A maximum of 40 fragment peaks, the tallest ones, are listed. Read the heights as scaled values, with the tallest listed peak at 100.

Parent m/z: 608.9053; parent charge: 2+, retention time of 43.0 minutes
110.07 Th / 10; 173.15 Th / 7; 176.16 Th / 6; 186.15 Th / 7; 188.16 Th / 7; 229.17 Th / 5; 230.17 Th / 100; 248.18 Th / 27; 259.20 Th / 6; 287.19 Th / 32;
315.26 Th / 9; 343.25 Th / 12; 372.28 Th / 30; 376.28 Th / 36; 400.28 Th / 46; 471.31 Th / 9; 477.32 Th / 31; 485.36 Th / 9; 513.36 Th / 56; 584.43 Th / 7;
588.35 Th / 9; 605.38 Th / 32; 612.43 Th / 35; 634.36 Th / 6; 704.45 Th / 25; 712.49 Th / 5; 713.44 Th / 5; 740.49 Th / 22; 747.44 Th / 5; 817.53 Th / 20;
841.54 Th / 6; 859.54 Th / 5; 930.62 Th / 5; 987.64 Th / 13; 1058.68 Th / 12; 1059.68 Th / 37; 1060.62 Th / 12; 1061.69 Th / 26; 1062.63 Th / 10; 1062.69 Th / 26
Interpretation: [TMT6plex]-GILVQTK[TMT6plex]
Confidence in the match: 99%
Alternative assignments: n/a
Modified residues: a TMT 6/10/11-plex tag on the N-terminus and a TMT 6/10/11-plex tag on K7; Mass error: +0.3 ppm; Bonds covered: 6 of 6; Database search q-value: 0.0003; Protein match: Histone H1.2 (H1-2, P15864); Taxon: Mus musculus; Observed mass: 1215.796 Da; Order not shown by the fragments: none
Peak identities: 230.17: intact tag; 259.20: a1+; 287.19: b1+; 372.28: a2+; 376.28: y1+; 400.28: b2+; 477.32: y2+; 485.36: a3+; 513.36: b3+; 584.43: a4+; 588.35: y3-NH3+; 605.38: y3+; 612.43: b4+; 704.45: y4+; 712.49: a5+; 740.49: b5+; 817.53: y5+; 841.54: b6+; 930.62: y6+

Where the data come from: The sample was obtained from Mus musculus. The study examines how protein isoform usage in the mouse heart changes with age and with isoproterenol-induced pathological hypertrophy, compared with the fetal gene program. Adult and aged mice of both sexes received saline or isoproterenol by osmotic pump for 7 or 14 days. Left ventricle proteomes were multiplexed with TMT 10-plex. Conditions of this sample: strain: C57BL/6J; material: heart left ventricle. Proteins were proteolysed with trypsin. How were the spectra acquired? On Q Exactive, using HCD.